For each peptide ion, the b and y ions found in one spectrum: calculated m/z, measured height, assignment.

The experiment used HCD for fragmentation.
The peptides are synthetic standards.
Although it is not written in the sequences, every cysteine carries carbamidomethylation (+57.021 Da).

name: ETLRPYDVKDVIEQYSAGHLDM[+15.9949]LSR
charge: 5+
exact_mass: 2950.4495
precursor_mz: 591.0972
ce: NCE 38
mz: [175.119, 231.098, 262.151, 375.235, 444.224, 472.735, 500.283, 508.253, 520.275, 522.270, 551.769, 609.312, 633.301, 637.297, 646.327, 658.846, 715.388, 750.381, 760.399, 875.426, 887.440, 944.462, 974.494, 1015.499, 1217.616]
intensity: [43, 8, 25, 18, 66, 50, 26, 59, 49, 24, 100, 65, 49, 69, 11, 30, 12, 84, 19, 76, 17, 26, 66, 9, 15]
label: ["y1", "b2", "y2", "y3", "y7^2", "y8^2", "b4", "y9^2", "b13^3", "y4", "y10^2", "b10^2", "y11^2", "y5", "b16^3", "b11^2", "b12^2", "y6", "b6", "b7", "y7", "y8", "b8", "y9", "b10"]

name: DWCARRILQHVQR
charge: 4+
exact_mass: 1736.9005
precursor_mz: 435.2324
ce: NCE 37
mz: [175.119, 201.627, 270.156, 302.114, 303.178, 350.549, 390.727, 402.246, 423.195, 426.262, 479.251, 479.605, 479.737, 536.279, 539.305, 541.632, 600.309, 667.363, 668.838, 780.448]
intensity: [62, 3, 22, 8, 87, 1, 1, 100, 14, 5, 7, 24, 6, 16, 33, 13, 48, 7, 13, 3]
label: ["y1", "y3^2", "y4^2", "b2", "y2", "y8^3", "y6^2", "y3", "b6^2", "y10^3", "b11^3", "y11^3", "b7^2", "b8^2", "y4", "y12^3", "b9^2", "y5", "b10^2", "y6"]

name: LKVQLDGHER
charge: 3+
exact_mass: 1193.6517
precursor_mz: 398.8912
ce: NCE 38
mz: [175.119, 221.114, 235.160, 242.186, 249.625, 304.162, 307.138, 341.255, 363.680, 427.709, 441.220, 469.313, 477.244, 498.242, 541.291, 613.269, 726.353, 854.411, 953.480]
intensity: [56, 38, 1, 11, 32, 44, 13, 6, 4, 2, 15, 2, 1, 100, 1, 43, 39, 14, 5]
label: ["y1", "y3^2", "b4^2", "b2", "y4^2", "y2", "y5^2", "b3", "y6^2", "y7^2", "y3", "b4", "y8^2", "y4", "y9^2", "y5", "y6", "y7", "y8"]

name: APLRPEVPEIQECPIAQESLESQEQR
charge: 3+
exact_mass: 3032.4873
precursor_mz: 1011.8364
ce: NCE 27
mz: [175.119, 268.171, 282.181, 303.178, 432.220, 438.282, 551.816, 560.279, 615.846, 617.289, 647.311, 664.378, 680.367, 757.876, 760.382, 763.446, 776.353, 808.909, 837.891, 865.451, 889.437, 900.969, 902.413, 964.999, 966.442, 976.469, 989.541, 1029.520, 1073.036, 1087.505, 1102.625, 1105.512, 1129.578, 1136.031, 1194.099, 1230.684, 1233.571, 1298.613, 1301.645, 1304.608, 1359.727, 1417.692, 1514.745, 1519.757, 1674.775, 1729.894, 1800.931, 1803.818]
intensity: [13, 4, 8, 17, 18, 39, 8, 13, 12, 3, 52, 22, 27, 59, 33, 100, 41, 14, 20, 26, 28, 20, 5, 9, 5, 51, 27, 16, 3, 7, 24, 47, 5, 23, 5, 19, 45, 5, 3, 58, 30, 4, 50, 34, 8, 6, 4, 4]
label: ["y1", "b5^2", "b3", "y2", "y3", "b4", "b10^2", "y4", "b11^2", "y10^2", "y5", "b6", "b12^2", "y13^2", "b13^2", "b7", "y6", "b14^2", "y14^2", "b15^2", "y7", "b16^2", "y15^2", "b17^2", "y16^2", "y8", "b9", "b18^2", "b19^2", "y18^2", "b10", "y9", "b20^2", "y19^2", "b21^2", "b11", "y10", "y22^2", "b23^2", "y11", "b12", "y12", "y13", "b13", "y14", "b15", "b16", "y15"]

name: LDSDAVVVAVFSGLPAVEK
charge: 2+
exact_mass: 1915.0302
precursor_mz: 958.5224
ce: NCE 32
mz: [147.113, 229.118, 276.155, 316.150, 375.224, 431.177, 446.261, 502.214, 543.314, 601.283, 656.398, 700.351, 713.419, 799.420, 800.451, 870.457, 947.520, 969.525, 1046.588, 1117.625, 1216.694, 1315.762, 1414.830]
intensity: [3, 8, 8, 3, 7, 10, 3, 16, 100, 25, 6, 14, 15, 5, 19, 5, 27, 3, 17, 29, 26, 23, 5]
label: ["y1", "b2", "y2", "b3", "y3", "b4", "y4", "b5", "y5", "b6", "y6", "b7", "y7", "b8", "y8", "b9", "y9", "b10", "y10", "y11", "y12", "y13", "y14"]

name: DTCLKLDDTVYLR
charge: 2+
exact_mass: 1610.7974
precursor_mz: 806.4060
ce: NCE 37
mz: [175.119, 217.082, 288.203, 377.113, 451.266, 490.197, 550.335, 561.811, 618.353, 651.382, 698.369, 731.376, 748.893, 766.409, 846.403, 881.436, 994.520, 1122.615, 1235.699, 1395.730]
intensity: [53, 14, 12, 39, 13, 5, 7, 12, 2, 58, 6, 8, 16, 44, 3, 59, 100, 57, 14, 3]
label: ["y1", "b2", "y2", "b3", "y3", "b4", "y4", "y9^2", "y10^2", "y5", "y11^2", "b6", "y12^2", "y6", "b7", "y7", "y8", "y9", "y10", "y11"]

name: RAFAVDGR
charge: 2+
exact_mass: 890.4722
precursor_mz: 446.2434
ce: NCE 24
mz: [175.119, 228.146, 232.140, 347.167, 359.188, 375.214, 446.236, 446.251, 517.273, 545.319, 660.346, 664.341, 717.368, 735.378]
intensity: [1, 1, 10, 1, 1, 1, 100, 100, 1, 1, 9, 1, 1, 1]
label: ["y1", "b2", "y2", "y3", "b7^2", "b3", "y4", "b4", "y5", "b5", "b6", "y6", "b7", "y7"]

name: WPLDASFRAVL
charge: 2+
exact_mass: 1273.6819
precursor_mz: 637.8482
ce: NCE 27
mz: [132.102, 231.170, 284.139, 302.207, 397.223, 458.309, 487.248, 496.282, 512.250, 522.767, 544.809, 572.301, 583.287, 605.377, 692.409, 763.446, 878.473, 991.557, 1044.526, 1088.610, 1143.595]
intensity: [7, 5, 18, 1, 17, 4, 2, 2, 8, 6, 100, 31, 3, 13, 37, 34, 73, 61, 2, 68, 7]
label: ["y1", "y2", "b2", "y3", "b3", "y4", "b8^2", "y9^2", "b4", "b9^2", "y10^2", "b10^2", "b5", "y5", "y6", "y7", "y8", "y9", "b9", "y10", "b10"]

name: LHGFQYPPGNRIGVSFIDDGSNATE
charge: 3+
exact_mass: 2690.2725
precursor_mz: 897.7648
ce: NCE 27
mz: [148.060, 249.108, 251.150, 308.172, 583.299, 690.862, 719.373, 746.362, 768.907, 812.423, 843.415, 942.499, 973.466, 1000.013, 1057.526, 1129.553, 1186.575, 1222.093]
intensity: [36, 100, 40, 7, 23, 12, 12, 88, 50, 27, 29, 69, 23, 31, 29, 42, 38, 90]
label: ["y1", "y2", "b2", "b3", "b5", "b12^2", "b13^2", "b6", "b14^2", "b15^2", "b7", "b17^2", "y19^2", "b18^2", "b19^2", "b21^2", "b22^2", "b23^2"]

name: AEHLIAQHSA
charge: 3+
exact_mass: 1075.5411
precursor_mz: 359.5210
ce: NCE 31
mz: [177.087, 314.146, 338.146, 442.204, 451.230, 513.242, 564.314, 626.326]
intensity: [7, 54, 100, 6, 28, 19, 8, 4]
label: ["y2", "y3", "b3", "y4", "b4", "y5", "b5", "y6"]

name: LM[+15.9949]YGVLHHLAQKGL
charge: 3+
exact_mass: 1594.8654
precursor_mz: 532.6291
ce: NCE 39
mz: [132.102, 189.123, 261.127, 317.218, 383.732, 415.715, 424.190, 445.277, 452.262, 481.212, 508.804, 516.314, 558.338, 580.280, 586.849, 629.398, 668.380, 693.364, 766.457, 830.423, 903.516, 967.482, 1016.600, 1172.690]
intensity: [34, 26, 59, 100, 31, 3, 3, 13, 31, 3, 14, 42, 6, 6, 17, 32, 10, 3, 41, 3, 22, 6, 8, 5]
label: ["y1", "y2", "b2", "y3", "y7^2", "b7^2", "b3", "y4", "y8^2", "b4", "y9^2", "y5", "y10^2", "b5", "y11^2", "y6", "y12^2", "b6", "y7", "b7", "y8", "b8", "y9", "y11"]

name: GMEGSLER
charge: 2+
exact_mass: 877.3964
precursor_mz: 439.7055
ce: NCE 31
mz: [175.119, 189.069, 252.642, 281.153, 304.162, 318.112, 417.246, 504.278, 561.299, 690.342]
intensity: [23, 22, 2, 1, 16, 2, 9, 12, 77, 100]
label: ["y1", "b2", "y4^2", "y5^2", "y2", "b3", "y3", "y4", "y5", "y6"]

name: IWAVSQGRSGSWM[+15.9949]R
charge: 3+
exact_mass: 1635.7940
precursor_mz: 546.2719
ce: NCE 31
mz: [175.119, 300.171, 371.208, 476.725, 540.754, 584.270, 633.804, 669.323, 739.319, 762.362]
intensity: [5, 16, 5, 1, 2, 15, 21, 100, 1, 31]
label: ["y1", "b2", "b3", "y8^2", "y9^2", "y10^2", "y11^2", "y12^2", "y6", "y13^2"]